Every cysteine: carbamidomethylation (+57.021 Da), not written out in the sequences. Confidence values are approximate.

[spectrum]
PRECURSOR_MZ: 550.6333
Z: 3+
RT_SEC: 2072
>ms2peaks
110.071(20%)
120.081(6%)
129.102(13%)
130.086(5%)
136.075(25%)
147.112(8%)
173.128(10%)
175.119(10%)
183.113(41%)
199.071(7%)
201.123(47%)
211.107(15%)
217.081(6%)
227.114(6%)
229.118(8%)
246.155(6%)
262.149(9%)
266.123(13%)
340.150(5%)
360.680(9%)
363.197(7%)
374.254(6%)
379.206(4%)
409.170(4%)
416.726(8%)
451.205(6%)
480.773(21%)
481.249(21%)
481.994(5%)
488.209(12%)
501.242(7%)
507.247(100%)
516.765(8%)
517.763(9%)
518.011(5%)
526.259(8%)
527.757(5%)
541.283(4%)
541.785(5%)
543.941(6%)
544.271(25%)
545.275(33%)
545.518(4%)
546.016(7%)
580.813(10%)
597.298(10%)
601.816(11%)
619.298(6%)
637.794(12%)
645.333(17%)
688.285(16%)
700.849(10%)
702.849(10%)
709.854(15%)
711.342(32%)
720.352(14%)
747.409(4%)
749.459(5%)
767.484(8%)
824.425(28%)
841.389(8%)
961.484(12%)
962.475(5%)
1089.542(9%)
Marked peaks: 147.112 = y1, 720.352 = y7, 360.680 = y7^2+, 767.484 = b7, 129.102 = y1-H2O, 130.086 = y1-NH3, 749.459 = b7-H2O, 136.075 = immonium Y
Proposed peptide: ELGRVVLYPTSNSSK (confidence 0.60) / something else (confidence 0.40)
Likely interfering peptide: EVESIGAHLNAYSTR, 3+, precursor 549.61. Ions: 175.119 = y1, 229.118 = b2, 363.197 = y3, 526.259 = y4, 597.298 = y5, 711.342 = y6, 824.425 = y7, 961.484 = y8, 1089.542 = y10

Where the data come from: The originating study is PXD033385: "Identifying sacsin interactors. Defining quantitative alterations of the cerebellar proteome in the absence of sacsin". Organisms in this study: Homo sapiens and Mus musculus. The study asks what sacsin, the protein lost in the neurodegenerative ataxia ARSACS, does in neurons. Endogenous sacsin was immunoprecipitated from SH-SY5Y cells differentiated into neurons, with SACS knockout cells as the negative control, to find its interactors. Label-free proteomics compared cerebella of 5-month-old Sacs knockout and wild-type mice (3 each, each injected twice). Experimental condition: strain: C57BL/6; material: cerebellum; genotype: wild type; extract: whole tissue lysate (8 M urea); method: Orbitrap Exploris 480. Proteolytic enzyme: trypsin. Fragmentation: HCD.